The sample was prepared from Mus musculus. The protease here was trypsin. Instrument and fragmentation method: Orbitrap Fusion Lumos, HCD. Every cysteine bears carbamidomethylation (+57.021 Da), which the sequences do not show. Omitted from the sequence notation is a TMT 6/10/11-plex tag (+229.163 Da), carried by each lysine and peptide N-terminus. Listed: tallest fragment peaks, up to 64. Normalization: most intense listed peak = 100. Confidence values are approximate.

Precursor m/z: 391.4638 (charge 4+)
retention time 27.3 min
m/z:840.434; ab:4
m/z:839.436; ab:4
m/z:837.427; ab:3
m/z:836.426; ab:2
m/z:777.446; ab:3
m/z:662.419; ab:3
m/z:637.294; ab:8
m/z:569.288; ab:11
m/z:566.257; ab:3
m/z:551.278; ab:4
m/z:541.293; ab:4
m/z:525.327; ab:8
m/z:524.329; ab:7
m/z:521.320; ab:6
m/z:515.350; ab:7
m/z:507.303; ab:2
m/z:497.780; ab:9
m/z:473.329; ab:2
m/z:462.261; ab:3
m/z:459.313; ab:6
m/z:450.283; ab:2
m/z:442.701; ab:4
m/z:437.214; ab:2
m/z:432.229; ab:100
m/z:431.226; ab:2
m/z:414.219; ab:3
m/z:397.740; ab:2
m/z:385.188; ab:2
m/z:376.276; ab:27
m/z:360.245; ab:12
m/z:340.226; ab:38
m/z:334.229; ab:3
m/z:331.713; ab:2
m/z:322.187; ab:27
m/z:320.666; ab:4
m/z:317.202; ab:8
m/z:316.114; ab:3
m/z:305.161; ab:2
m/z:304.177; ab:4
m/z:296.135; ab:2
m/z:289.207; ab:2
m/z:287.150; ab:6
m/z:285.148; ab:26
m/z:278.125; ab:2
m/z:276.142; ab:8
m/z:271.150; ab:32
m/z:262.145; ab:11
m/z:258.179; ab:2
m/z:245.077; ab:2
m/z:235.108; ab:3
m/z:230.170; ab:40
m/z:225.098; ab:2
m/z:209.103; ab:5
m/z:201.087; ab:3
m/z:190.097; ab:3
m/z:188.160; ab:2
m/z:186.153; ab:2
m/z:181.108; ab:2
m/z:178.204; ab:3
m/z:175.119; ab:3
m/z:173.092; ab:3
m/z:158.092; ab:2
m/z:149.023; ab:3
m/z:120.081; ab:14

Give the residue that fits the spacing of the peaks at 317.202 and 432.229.
The peaks are 115.027 apart, matching aspartate (D) with residue mass 115.027.

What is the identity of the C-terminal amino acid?
Lysine (K).

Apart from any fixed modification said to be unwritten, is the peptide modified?
No, there is none to report.

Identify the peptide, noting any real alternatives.
SDHAEDFRK
P(correct): 0.99

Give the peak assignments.
376.276 -> y1+, 340.226 -> y3++, 397.740 -> y4++, 462.261 -> y5++, 497.780 -> y6++, 317.202 -> b1+, 432.229 -> b2+, 569.288 -> b3+, 285.148 -> b3++, 320.666 -> b4++, 385.188 -> b5++, 442.701 -> b6++, 515.350 -> y2-NH3+, 258.179 -> y2-NH3++, 662.419 -> y3-NH3+, 331.713 -> y3-NH3++, 777.446 -> y4-NH3+, 414.219 -> b2-H2O+, 551.278 -> b3-H2O+, 276.142 -> b3-H2O++, 289.207 -> a1+, 541.293 -> a3+, 173.092 -> int. AE-CO, 181.108 -> int. HA-CO, 201.087 -> int. AE, 209.103 -> int. HA, 245.077 -> int. ED, 304.177 -> int. FR, 316.114 -> int. AED, 120.081 -> imm. F, 230.170 -> tag ion

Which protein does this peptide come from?
Peroxiredoxin-2 (Prdx2, Q61171), residues 59 to 67.

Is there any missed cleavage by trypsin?
Yes, 1: after R8.

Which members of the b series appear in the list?
b1, b2, b3, b4, b5 and b6.

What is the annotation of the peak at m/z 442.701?
m/z 442.701: b6++, the first 6 residues (SDHAED), charge 2+.